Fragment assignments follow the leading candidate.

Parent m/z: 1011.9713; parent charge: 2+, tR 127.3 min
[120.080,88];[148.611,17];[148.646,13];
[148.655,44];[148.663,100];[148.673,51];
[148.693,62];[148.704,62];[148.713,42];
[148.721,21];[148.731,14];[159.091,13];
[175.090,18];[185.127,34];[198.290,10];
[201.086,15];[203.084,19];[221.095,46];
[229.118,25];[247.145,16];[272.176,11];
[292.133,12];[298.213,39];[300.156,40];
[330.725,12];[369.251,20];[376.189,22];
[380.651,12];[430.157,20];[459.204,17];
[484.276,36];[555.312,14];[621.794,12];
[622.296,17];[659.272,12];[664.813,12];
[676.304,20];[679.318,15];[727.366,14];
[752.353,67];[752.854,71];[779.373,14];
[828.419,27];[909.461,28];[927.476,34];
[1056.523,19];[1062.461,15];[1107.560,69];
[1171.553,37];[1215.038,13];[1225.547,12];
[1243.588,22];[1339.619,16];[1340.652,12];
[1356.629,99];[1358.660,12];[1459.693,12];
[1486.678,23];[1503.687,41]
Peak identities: y2 +MA (221.095); y3 +A (292.133); b2 +LA (185.127); b3 +L (298.213); b4 +A (369.251); b5 +D (484.276); b6 +A (555.312); b8 +GD (727.366); b9 +T (828.419); b10 +V (927.476); b11 +E (1056.523); b12 +D (1171.553); b14 +AN (1356.629); b15 +F (1503.687); y2-H2O (203.084); b10-H2O (909.461); b14-NH3 (1339.619); b15-NH3 (1486.678); internal LAD (300.156); internal FVE (376.189); internal EDAN (430.157); immonium F (120.080)
Sequence: LALADAGDTVEDANFVEAMA
Confidence: almost certain
PTMs: none; Formula: C86H135N21O33S; Calculated monoisotopic mass: 2021.9252 Da; Precursor error: +1.4 ppm; From protein: Leucine--tRNA ligase, cytoplasmic (LARS1, Q9P2J5); Taxon: Homo sapiens; Order taken from the database: L1-A2, G7-D8, A13-N14, V16-E17, M19-A20

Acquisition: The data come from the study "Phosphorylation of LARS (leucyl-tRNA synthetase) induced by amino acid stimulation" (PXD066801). Sample origin: Homo sapiens. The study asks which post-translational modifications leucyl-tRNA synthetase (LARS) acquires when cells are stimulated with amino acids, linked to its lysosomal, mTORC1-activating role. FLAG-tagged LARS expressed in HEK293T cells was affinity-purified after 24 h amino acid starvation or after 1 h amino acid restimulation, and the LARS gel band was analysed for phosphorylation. The sample: strain: HEK293T; material: cells; genotype: overexpression of FLAG-tagged LARS; extract: anti-FLAG affinity purification, in-gel digest of LARS band. Proteolytic enzyme: trypsin. Source instrument: Orbitrap Eclipse.